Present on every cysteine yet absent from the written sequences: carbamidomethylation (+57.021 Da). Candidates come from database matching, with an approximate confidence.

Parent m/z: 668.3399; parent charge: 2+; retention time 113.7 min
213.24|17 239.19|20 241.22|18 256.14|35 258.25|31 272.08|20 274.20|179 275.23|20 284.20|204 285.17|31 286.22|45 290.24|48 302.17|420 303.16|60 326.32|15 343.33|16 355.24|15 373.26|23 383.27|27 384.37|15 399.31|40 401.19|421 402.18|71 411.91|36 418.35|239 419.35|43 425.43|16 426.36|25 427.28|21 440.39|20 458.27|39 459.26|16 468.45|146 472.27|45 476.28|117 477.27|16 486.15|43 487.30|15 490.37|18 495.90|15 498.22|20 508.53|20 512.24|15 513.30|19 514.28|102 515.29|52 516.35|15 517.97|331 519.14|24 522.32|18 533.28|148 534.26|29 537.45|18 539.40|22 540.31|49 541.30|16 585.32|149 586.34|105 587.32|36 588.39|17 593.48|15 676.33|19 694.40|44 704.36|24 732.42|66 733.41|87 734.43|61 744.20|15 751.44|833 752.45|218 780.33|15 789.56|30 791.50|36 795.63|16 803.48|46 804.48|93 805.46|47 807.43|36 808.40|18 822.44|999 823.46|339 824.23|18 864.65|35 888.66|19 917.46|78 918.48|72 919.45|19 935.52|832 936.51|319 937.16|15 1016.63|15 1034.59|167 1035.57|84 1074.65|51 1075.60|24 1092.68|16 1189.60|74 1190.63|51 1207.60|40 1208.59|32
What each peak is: 418.35 y3 +RDK; 533.28 y4 +D; 751.44 y6 +FA; 822.44 y7 +A; 411.91 y7²⁺; 935.52 y8 +L; 468.45 y8²⁺; 1034.59 y9 +V; 517.97 y9²⁺; 302.17 b2 +DW; 401.19 b3 +V; 514.28 b4 +L; 585.32 b5 +A; 732.42 b6 +F; 803.48 b7 +A; 1074.65 b9 +DR; 1189.60 b10 +D; 733.41 y6-H2O; 804.48 y7-H2O; 917.46 y8-H2O; 284.20 b2-H2O; 383.27 b3-H2O; 274.20 a2; 373.26 a3; 704.36 a6; 402.18 b3 isotope; 419.35 y3 isotope; 534.26 y4 isotope; 752.45 y6 isotope; 823.46 y7 isotope; 936.51 y8 isotope; 1035.57 y9 isotope; 1075.60 b9 isotope; 1190.63 b10 isotope
Proposed sequence: DWVLAFADRDK
Confidence in the match: 99%
Other possibilities: -
Mods: none; Molecular formula: C61H90N16O18; Calculated monoisotopic mass: 1334.6619 Da; Observed mass: 1334.665 Da

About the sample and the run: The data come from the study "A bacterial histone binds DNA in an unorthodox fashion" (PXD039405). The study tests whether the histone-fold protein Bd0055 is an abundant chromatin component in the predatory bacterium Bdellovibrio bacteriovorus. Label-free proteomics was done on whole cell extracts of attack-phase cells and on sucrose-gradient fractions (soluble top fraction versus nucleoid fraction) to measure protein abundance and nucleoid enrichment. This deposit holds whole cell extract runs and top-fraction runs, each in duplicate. Conditions of this sample: organism: Bdellovibrio bacteriovorus; material: cells; extract: sucrose gradient top fraction (soluble cytosolic proteins); method: LTQ Orbitrap Velos, CID, 120 min stepped gradient. Proteolysis: trypsin. Fragmentation technique: CID. The fragment scans are low resolution (about ±0.5 m/z).